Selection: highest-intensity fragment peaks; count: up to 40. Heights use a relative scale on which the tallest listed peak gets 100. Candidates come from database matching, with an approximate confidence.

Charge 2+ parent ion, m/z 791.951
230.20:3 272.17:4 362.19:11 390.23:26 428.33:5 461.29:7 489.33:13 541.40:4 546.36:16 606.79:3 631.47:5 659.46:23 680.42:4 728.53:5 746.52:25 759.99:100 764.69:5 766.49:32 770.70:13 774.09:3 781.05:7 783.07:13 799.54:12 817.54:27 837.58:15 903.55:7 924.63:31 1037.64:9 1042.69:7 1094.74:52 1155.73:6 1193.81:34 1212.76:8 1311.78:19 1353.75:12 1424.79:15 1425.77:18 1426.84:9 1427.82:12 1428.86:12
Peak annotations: 272.17 -> y2 +PR; 428.33 -> y4 +GV; 541.40 -> y5 +L; 766.49 -> y7 +PQ; 837.58 -> y8 +A; 924.63 -> y9 +S; 1037.64 -> y10 +L; 1094.74 -> y11 +G; 1193.81 -> y12 +V; 390.23 -> b1 +(tmt)-C(cam); 489.33 -> b2 +V; 546.36 -> b3 +G; 659.46 -> b4 +L; 746.52 -> b5 +S; 817.54 -> b6 +A; 1042.69 -> b8 +PQ; 1155.73 -> b9 +L; 1212.76 -> b10 +G; 1311.78 -> b11 +V; 728.53 -> b5-18; 799.54 -> b6-18; 362.19 -> a1; 461.29 -> a2; 631.47 -> a4; 783.07 -> precursor-18(2+)
Assignment: (tmt)-C(cam)VGLSAPQLGVPR (0.99)
Mods: a TMT 6/10/11-plex tag on the N-terminus and carbamidomethylation on C1; Chemical formula: C66[13C]4H120N19[15N]O19S; Intensity explained: 65%; Bond coverage: 10 of 12; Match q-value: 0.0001; From protein: Peptide deformylase, mitochondrial (PDF, Q9HBH1); Protein positions: 108-120; Species: Homo sapiens

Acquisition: Taxon: Homo sapiens. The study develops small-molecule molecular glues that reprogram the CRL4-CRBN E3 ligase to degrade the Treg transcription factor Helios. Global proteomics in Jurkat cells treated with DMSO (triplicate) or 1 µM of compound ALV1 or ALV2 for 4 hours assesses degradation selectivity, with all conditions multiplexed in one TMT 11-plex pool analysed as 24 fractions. The sample: run type: fraction series; strain: Jurkat; material: cells; health: T-cell acute lymphoblastic leukemia cell line; time: 4 hours; tmt channels: vehicle (DMSO) x3, ALV1 1 µM, ALV2 1 µM; fraction: 10. Digestion: trypsin. Run on Orbitrap Fusion Lumos, fragmented with CID. Fragments were measured at unit resolution, so match them within 0.5 m/z.